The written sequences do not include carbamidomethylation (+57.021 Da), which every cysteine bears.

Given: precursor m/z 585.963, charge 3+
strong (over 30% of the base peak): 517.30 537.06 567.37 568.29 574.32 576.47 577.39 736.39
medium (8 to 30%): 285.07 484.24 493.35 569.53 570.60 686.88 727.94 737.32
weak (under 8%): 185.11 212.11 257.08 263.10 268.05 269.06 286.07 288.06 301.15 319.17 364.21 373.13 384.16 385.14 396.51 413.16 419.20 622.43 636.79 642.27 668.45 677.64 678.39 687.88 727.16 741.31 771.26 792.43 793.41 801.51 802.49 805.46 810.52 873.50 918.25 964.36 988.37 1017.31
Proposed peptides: {"FHVEEEGK[Label:13C(6)15N(2)]GK[Label:13C(6)15N(2)]DASGNK[Label:13C(6)15N(2)]": 0.99}
Cleavages seen: 10 of 15
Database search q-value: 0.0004
Source protein: Phosphoglycerate kinase 1 (PGK1, P00558)
Protein positions: 124-139
Protein's organism: Homo sapiens
Precursor neutral mass: 1754.867 Da
Order not fixed by the main ion series: G7-K8, G9-D11, S13-N15
Identified fragments: 285.07 -> b2+, 384.16 -> b3+, 385.14 -> b3+ 13C, 413.16 -> y4+, 484.24 -> y5+, 493.35 -> y10++, 537.06 -> y15+++, 622.43 -> y12++, 636.79 -> b11++, 642.27 -> b5+, 686.88 -> y13++, 736.39 -> y14++, 771.26 -> b6+, 801.51 -> b15++, 964.36 -> b8+

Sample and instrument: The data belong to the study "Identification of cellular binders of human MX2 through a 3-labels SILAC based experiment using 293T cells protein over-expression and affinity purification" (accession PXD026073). Sample origin: Homo sapiens. Protein digestion was performed with trypsin. Instrument = LTQ Orbitrap Velos. Fragments were measured at unit resolution, so match them within 0.5 m/z.